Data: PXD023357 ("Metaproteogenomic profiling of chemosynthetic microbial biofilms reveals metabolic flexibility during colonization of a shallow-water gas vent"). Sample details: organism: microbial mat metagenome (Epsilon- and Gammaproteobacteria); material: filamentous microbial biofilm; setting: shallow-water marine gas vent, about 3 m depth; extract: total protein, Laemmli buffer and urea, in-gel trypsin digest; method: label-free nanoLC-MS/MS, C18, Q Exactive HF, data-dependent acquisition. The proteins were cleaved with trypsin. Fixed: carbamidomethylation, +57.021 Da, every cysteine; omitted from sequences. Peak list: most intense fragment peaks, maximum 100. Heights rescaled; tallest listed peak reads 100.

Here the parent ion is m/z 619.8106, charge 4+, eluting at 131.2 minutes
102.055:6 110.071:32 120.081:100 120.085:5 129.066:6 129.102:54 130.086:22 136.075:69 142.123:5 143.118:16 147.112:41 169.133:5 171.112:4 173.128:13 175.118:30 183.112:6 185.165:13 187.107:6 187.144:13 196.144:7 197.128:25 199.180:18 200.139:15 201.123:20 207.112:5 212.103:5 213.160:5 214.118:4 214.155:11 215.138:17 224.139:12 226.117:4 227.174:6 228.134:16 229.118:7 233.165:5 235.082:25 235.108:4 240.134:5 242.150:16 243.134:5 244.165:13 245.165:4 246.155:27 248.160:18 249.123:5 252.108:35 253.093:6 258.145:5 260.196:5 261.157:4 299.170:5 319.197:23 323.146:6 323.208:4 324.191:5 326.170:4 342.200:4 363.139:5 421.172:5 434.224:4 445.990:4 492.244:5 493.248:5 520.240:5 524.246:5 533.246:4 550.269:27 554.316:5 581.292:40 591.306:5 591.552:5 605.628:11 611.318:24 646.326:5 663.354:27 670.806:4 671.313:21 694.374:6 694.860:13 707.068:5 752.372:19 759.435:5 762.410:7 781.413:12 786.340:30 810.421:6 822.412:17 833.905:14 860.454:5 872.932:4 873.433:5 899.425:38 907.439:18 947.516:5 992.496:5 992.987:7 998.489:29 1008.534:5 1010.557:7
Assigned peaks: 147.112 y1 +K; 248.160 y2 +T; 319.197 y3 +A; 434.224 y4 +D; 581.292 y5 +F; 694.374 y6 +I; 781.413 y7 +S; 1008.534 y9 +LN; 694.860 y12 2+ +HDK; 752.372 y13 2+ +D; 833.905 y14 2+ +Y; 907.439 y15 2+ +F; 992.496 y17 2+ +GL; 252.108 b2 +NH; 323.146 b3 +A; 493.248 b5 +GL; 550.269 b6 +G; 663.354 b7 +L; 810.421 b8 +F; 670.806 b12 2+; 129.102 y1-H2O; 130.086 y1-NH3; 235.082 b2-NH3; 363.139 b4-NH3; 533.246 b6-NH3; 646.326 b7-NH3; 129.066 internal AG; 143.118 internal GL-CO; 171.112 internal GL; 173.128 internal SI-CO; 183.112 internal SI-H2O; 200.139 internal LN-CO; 201.123 internal SI; 228.134 internal LN; 242.150 internal AGL; 253.093 internal DH; 299.170 internal AGLG; 110.071 immonium H; 120.081 immonium F; 136.075 immonium Y
Rank 1: NHAGLGLFYDHDKLNSIFDATK [99%]
Molecular formula: C112H166N30O34
Precursor error: -2.0 ppm
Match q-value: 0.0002
Residues the ladder does not order: N1-H2, G4-L5, H11-D12, L14-N15